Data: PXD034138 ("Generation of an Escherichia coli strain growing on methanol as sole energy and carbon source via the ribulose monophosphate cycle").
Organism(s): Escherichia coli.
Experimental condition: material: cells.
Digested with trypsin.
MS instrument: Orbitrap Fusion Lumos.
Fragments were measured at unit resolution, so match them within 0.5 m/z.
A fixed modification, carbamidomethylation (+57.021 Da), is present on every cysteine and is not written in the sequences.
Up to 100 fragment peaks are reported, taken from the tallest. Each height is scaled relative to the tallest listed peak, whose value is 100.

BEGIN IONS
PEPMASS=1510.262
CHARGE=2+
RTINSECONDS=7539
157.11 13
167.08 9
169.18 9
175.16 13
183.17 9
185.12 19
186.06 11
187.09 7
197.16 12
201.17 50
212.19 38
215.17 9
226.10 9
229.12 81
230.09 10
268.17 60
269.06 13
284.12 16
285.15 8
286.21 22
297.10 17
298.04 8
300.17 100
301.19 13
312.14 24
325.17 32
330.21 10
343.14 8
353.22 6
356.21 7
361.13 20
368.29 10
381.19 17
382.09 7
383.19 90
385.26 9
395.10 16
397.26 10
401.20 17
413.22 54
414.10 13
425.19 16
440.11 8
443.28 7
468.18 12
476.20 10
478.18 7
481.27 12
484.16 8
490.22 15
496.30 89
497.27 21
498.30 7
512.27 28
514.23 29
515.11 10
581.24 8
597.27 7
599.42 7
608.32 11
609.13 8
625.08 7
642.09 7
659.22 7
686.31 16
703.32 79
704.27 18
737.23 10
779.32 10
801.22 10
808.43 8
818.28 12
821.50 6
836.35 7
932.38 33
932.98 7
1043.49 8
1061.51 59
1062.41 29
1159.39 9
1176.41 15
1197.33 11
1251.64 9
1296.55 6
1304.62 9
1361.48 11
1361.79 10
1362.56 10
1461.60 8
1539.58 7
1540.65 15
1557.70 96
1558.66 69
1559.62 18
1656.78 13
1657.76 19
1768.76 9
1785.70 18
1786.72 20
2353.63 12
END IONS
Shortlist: {"DIALTIPNLPADEVPVGKDENDNVEVSR": "almost certain, 99%"}
PTMs: none | Theoretical neutral mass: 3018.5146 Da | Intensity explained: 57% | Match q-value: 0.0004 | Protein: Serine--tRNA ligase (serS, P0A8L3) | Precursor neutral mass: 3018.509 Da
Annotated peaks:
157.11 → y1-H2O+
175.16 → y1+
201.17 → a2+
229.12 → b2+
300.17 → b3+
343.14 → y3-H2O+
361.13 → y3+
385.26 → a4+
395.10 → b4-H2O+
413.22 → b4+
414.10 → b4+ isotope
490.22 → y4+
496.30 → b5-H2O+
497.27 → b5-H2O+ isotope
514.23 → b5+
515.11 → b5+ isotope
599.42 → a6+
686.31 → y6-NH3+
703.32 → y6+
704.27 → y6+ isotope
779.32 → y14++
818.28 → y7+
821.50 → b8-NH3+
932.38 → y8+
1043.49 → y9-H2O+
1061.51 → y9+
1062.41 → y9+ isotope
1159.39 → y10-NH3+ or b22++
1176.41 → y10+
1197.33 → y22++
1304.62 → y11+
1361.48 → y12+
1539.58 → y14-H2O+
1540.65 → y14-NH3+
1557.70 → y14+
1558.66 → y14+ isotope
1656.78 → y15+
1768.76 → y16-NH3+
1785.70 → y16+
1786.72 → y16+ isotope